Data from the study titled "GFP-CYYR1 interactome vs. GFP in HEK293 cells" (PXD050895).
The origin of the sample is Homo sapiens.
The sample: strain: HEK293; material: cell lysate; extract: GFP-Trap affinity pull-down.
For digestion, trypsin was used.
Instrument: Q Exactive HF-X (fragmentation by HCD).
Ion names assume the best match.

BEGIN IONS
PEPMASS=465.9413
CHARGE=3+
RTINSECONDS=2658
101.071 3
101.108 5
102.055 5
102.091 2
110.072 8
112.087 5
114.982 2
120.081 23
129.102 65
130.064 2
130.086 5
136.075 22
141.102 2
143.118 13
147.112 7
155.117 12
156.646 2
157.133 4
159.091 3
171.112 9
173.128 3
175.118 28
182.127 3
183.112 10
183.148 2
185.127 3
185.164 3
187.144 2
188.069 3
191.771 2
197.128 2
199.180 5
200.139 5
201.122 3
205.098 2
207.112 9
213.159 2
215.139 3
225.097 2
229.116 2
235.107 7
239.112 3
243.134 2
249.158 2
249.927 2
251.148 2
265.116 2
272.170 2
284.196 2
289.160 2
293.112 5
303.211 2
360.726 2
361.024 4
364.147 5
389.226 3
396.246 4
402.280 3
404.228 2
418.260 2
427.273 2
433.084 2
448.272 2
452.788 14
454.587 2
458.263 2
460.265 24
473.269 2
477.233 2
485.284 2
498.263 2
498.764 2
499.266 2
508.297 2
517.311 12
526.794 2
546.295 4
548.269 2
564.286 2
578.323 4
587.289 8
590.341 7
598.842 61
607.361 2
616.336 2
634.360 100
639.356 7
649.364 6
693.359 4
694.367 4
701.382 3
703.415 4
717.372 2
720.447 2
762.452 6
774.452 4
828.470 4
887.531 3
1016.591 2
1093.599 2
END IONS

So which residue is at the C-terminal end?
Arginine, R.

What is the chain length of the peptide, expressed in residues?
11 residues in total.

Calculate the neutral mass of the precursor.
Taking the proton mass 1.00728 off the m/z and then multiplying by 3 gives 1394.802 Da.

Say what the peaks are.
101.11 is a1; 102.06 is Imm-E; 112.09 is Imm-R-NH3; 136.08 is Imm-Y; 157.13 is internal-LA-CO; 175.12 is y1; 182.13 is b2-H2O; 183.11 is b2-NH3; 185.13 is internal-LA; 200.14 is b2; 207.11 is internal-AY-CO; 215.14 is internal-EL-CO; 235.11 is internal-AY; 243.13 is internal-EL; 265.12 is internal-YE-CO; 293.11 is internal-YE; 360.73 is y5^2; 364.15 is internal-AYE; 396.25 is y6^2; 427.27 is y3-NH3; 452.79 is y7^2; 460.27 is prec-NH3^3; 477.23 is internal-AYEL; 517.31 is y8^2; 590.34 is y4-NH3; 598.84 is y9^2; 607.36 is y4; 634.36 is y10^2; 703.42 is y5-NH3; 720.45 is y5; 774.45 is y6-NH3; 887.53 is y7-NH3; 1016.59 is y8-NH3

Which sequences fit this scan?
KAYELALYLRR
Assignment confidence: 99%
Probable second peptide in the scan: AVLAGQFVK, 2+, precursor 466.78. Ions: 147.11 is y1; 171.11 is b2; 284.20 is b3; 578.32 is y5; 649.36 is y6; 762.45 is y7